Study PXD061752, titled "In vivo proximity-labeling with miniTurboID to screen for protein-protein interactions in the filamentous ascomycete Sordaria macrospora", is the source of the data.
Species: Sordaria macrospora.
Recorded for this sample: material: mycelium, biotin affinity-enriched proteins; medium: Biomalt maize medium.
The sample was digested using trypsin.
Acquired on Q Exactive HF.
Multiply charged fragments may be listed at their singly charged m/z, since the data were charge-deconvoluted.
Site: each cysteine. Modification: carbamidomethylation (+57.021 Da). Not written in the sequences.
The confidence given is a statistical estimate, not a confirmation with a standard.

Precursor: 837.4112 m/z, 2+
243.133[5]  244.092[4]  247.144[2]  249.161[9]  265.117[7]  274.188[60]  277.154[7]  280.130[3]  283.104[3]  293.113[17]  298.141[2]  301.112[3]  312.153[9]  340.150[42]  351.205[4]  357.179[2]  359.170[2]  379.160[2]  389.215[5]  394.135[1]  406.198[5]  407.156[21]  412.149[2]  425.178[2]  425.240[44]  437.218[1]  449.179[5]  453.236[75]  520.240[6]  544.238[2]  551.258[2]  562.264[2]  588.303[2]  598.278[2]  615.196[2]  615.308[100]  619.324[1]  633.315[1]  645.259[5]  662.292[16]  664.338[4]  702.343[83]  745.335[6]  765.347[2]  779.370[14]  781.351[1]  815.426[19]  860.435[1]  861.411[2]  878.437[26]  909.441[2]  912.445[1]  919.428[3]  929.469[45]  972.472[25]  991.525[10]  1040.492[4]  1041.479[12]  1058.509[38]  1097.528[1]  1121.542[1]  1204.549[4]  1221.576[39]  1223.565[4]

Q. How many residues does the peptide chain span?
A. 14 amino acid residues.

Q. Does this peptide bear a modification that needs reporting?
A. Yes. Modification list: cyclisation to pyroglutamate on the N-terminus.

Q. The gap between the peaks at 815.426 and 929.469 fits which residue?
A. The spacing of 114.043 matches asparagine (N), whose residue mass is 114.043.

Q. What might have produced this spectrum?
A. [Gln->pyro-Glu]-QEVIYENLSPEDVR
Certainty: 0.90
Alternatives: -

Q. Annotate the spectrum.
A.
mz,ion
244.092,internal EN
249.161,internal IY-CO
265.117,internal YE-CO
274.188,y(2)
277.154,internal IY
293.113,internal YE
312.153,a(3)
340.150,b(3)
357.179,internal ENL
389.215,y(3)
406.198,internal IYE
407.156,internal YEN
425.240,a(4)
453.236,b(4)
520.240,internal IYEN
615.308,y(5)
702.343,y(6)
745.335,b(6)
815.426,y(7)
912.445,y(8)-NH3
929.469,y(8)
972.472,b(8)
1040.492,y(9)-H2O
1041.479,b(9)-H2O
1058.509,y(9)
1204.549,y(10)-NH3
1221.576,y(10)

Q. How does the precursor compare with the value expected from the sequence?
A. The calculated m/z is 837.4045, so the error is +8.0 ppm.

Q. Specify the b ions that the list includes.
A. b3, b4, b6 and b8.